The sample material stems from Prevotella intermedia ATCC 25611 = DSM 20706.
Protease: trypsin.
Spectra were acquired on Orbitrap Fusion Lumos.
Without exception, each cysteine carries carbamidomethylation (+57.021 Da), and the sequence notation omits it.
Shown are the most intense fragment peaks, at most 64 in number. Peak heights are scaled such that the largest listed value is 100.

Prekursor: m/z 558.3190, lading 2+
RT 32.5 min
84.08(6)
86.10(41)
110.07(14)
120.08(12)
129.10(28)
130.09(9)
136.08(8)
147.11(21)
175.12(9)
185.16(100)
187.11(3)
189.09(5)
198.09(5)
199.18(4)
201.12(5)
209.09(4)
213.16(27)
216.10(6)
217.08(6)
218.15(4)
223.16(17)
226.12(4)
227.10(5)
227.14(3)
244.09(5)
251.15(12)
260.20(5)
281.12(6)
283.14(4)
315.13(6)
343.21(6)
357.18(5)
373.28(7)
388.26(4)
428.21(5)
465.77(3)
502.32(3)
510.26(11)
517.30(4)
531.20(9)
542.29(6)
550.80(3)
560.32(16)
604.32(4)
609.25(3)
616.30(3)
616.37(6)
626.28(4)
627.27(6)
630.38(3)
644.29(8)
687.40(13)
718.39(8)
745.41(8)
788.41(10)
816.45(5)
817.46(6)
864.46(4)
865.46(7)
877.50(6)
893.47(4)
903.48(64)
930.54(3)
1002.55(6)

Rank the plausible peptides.
1. LVSEANELIK (prob. 99%)

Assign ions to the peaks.
immonium K-NH3 84.08, immonium L/I 86.10, y1-H2O 129.10, y1-NH3 130.09, y1 147.11, a2 185.16, internal VS 187.11, internal SE-CO 189.09, b2 213.16, internal NE-CO 216.10, internal SE 217.08, internal NE 244.09, y2 260.20, internal EAN 315.13, internal NEL 357.18, y3 373.28, internal ANEL 428.21, y4 502.32, y5 616.37, y6 687.40, y7 816.45, y8 903.48, y9 1002.55

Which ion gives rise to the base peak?
The ion a2 gives the peak at m/z 185.16; it corresponds to the first 2 residues (LV), charge 1+, minus CO.

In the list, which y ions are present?
y1, y2, y3, y4, y5, y6, y7, y8 and y9.

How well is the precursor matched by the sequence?
Error +0.1 ppm vs. calculated m/z 558.3190.

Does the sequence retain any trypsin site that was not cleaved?
There are none.